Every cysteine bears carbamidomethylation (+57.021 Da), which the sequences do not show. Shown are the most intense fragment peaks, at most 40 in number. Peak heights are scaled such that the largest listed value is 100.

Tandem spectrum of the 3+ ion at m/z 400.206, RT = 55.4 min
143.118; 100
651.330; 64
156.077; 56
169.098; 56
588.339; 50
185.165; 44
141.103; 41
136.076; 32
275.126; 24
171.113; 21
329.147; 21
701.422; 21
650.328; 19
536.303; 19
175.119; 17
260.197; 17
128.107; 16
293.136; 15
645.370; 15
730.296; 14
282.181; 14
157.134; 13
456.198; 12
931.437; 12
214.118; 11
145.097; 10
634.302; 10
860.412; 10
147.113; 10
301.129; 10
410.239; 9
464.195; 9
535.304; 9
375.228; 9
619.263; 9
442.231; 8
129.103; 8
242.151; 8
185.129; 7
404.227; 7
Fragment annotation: [(136.076, "imm(Y)"), (143.118, "a2"), (156.077, "y1"), (171.113, "b2"), (275.126, "y2-H2O"), (282.181, "int. PAL"), (293.136, "y2"), (410.239, "int. PALQ"), (456.198, "y3"), (464.195, "int. YYH"), (619.263, "y4"), (730.296, "y5-NH3"), (860.412, "y6"), (931.437, "y7")]
Proposed sequence: AVPALQYYHH
Confidence: 0.99
Elemental formula: C57H79N15O14
Monoisotopic mass: 1197.5931 Da
Share of listed intensity explained: 39%
Bond coverage: 7 of 9
Observed mass: 1197.596 Da

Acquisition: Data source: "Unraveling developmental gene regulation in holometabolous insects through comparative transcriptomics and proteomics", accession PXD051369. Sample origin: Bombyx mori. Enzyme used for proteolysis: trypsin. MS2 spectra: HCD, acquired on Orbitrap Exploris 480.